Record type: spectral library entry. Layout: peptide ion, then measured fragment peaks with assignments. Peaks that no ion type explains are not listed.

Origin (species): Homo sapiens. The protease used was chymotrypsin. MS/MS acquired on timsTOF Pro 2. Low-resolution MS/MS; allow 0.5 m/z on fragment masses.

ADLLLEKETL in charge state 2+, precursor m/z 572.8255
300.19 [17] "b3"
362.23 [7] "y3"
395.26 [11] "b4-H2O"
413.27 [21] "b4"
472.31 [8] "y4-H2O"
490.31 [40] "y4"
508.30 [7] "b5-H2O"
526.35 [14] "b5"
601.34 [21] "y5-H2O"
619.35 [45] "y5"
714.42 [33] "y6-H2O"
732.43 [100] "y6"
733.43 [22] "y6 isotope"
827.49 [8] "y7-H2O"
845.50 [58] "y7"
846.51 [6] "y7 isotope"
995.52 [6] "b9-H2O"
1013.54 [6] "b9"
1073.60 [11] "y9"
Probability correct: 99%

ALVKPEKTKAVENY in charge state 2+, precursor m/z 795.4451
284.23 [32] "b3"
296.16 [15] "y2"
425.19 [20] "y3"
481.25 [15] "a5"
533.86 [43] "b10++"
595.29 [16] "y5"
647.91 [53] "b12++"
653.87 [100] "y11++"
703.41 [26] "y12++"
704.93 [89] "b13++"
824.43 [17] "y7"
952.50 [25] "y8"
995.62 [19] "b9"
1165.71 [19] "b11"
1178.58 [75] "y10"
1179.60 [52] "y10 isotope"
Probability correct: 99%

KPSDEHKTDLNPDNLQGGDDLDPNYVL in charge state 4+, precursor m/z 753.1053
568.97 [39] "b15+++"
605.35 [26] "y5"
611.65 [100] "b16+++"
633.33 [22] "b11++"
720.37 [16] "y6"
796.38 [66] "b14++"
802.71 [39] "b22+++"
852.92 [58] "b15++"
873.07 [89] "b24+++"
916.94 [41] "b16++"
927.42 [68] "b25+++"
1046.43 [19] "y9-NH3"
1047.44 [13] "y9-NH3 isotope"
1089.48 [19] "b20++"
1203.52 [16] "b22++"
Probability correct: 99%

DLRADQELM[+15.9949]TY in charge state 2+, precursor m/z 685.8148
265.15 [11] "y2-H2O"
283.16 [31] "y2"
385.25 [6] "b3"
412.19 [23] "y3-H2O"
414.72 [5] "b7++"
430.20 [24] "y3"
431.20 [6] "y3 isotope"
471.27 [22] "b8++"
543.27 [8] "y4"
544.78 [44] "b9++"
571.31 [17] "b5"
595.30 [12] "b10++"
654.34 [27] "y5-H2O"
676.83 [64] "parent-H2O++"
699.35 [19] "b6"
700.36 [6] "b6 isotope"
800.40 [16] "y6"
801.40 [6] "y6 isotope"
810.39 [6] "b7-H2O"
828.39 [81] "b7"
829.39 [34] "b7 isotope"
913.47 [21] "a8"
923.46 [5] "b8-H2O"
941.47 [100] "b8"
942.47 [44] "b8 isotope"
1088.49 [49] "b9"
1089.50 [33] "b9 isotope"
1189.52 [7] "b10"
Probability correct: 99%